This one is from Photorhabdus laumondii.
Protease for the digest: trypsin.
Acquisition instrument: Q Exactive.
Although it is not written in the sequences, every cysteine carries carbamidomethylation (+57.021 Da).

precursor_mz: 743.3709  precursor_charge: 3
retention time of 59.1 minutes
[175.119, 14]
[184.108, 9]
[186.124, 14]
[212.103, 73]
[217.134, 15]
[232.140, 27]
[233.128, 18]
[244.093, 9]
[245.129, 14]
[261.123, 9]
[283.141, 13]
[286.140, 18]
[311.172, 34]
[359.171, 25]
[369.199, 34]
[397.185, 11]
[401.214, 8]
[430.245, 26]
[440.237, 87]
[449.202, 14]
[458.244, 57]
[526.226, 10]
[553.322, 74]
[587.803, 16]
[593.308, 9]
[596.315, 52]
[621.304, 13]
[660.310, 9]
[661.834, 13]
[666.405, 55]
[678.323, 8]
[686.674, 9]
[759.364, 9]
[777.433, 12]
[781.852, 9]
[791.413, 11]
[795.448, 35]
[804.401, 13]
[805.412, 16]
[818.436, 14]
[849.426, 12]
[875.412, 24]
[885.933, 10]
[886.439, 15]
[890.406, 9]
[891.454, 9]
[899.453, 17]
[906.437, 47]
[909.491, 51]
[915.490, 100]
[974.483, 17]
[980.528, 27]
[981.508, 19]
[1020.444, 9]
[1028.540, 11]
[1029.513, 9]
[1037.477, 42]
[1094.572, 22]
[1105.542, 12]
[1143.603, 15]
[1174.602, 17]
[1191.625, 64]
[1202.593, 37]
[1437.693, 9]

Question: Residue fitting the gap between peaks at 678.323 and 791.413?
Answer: The residue mass of leucine or isoleucine (L/I) is 113.084, which matches the gap of 113.090.

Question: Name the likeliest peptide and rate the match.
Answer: FPNVYGIDMPNANELIAHGR
Confidence in the match: 95%

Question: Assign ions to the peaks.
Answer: y4 = 440.237 | y5 = 553.322 | int. PN = 212.103 | y11 = 1191.625 | b4 = 458.244 | y6 = 666.405 | y11 2+ = 596.315 | y8 = 909.491 | b8 = 906.437 | b9 = 1037.477 | y7 = 795.448 | int. PNV = 311.172 | y3 = 369.199 | y2 = 232.140 | y9 = 980.528 | a4 = 430.245 | b3 = 359.171 | y10 = 1094.572 | int. GID = 286.140 | y11-NH3 = 1174.602 | y11-NH3 2+ = 587.803 | a2 = 217.134 | y16 2+ isotope = 886.439 | y1 = 175.119 | int. YGID = 449.202 | b2 = 245.129 | y15 2+ = 804.401 | int. PNA = 283.141 | y12 2+ = 661.834 | b5 = 621.304 | y7-H2O = 777.433 | int. PNAN = 397.185 | b7 = 791.413 | y16 2+ = 885.933 | int. PNANE = 526.226 | b9-NH3 = 1020.444 | int. PN-CO = 184.108 | a5 = 593.308 | y13 = 1437.693 | int. NE = 244.093 | b6-H2O = 660.310 | b6 = 678.323
Probably mixed in: KINMMEQVLDIPSQEVISR (3+), giving y7 = 818.436 | b7 = 875.412 | y8 = 915.490 | b8 = 974.483 | y10 = 1143.603 | b10 = 1202.593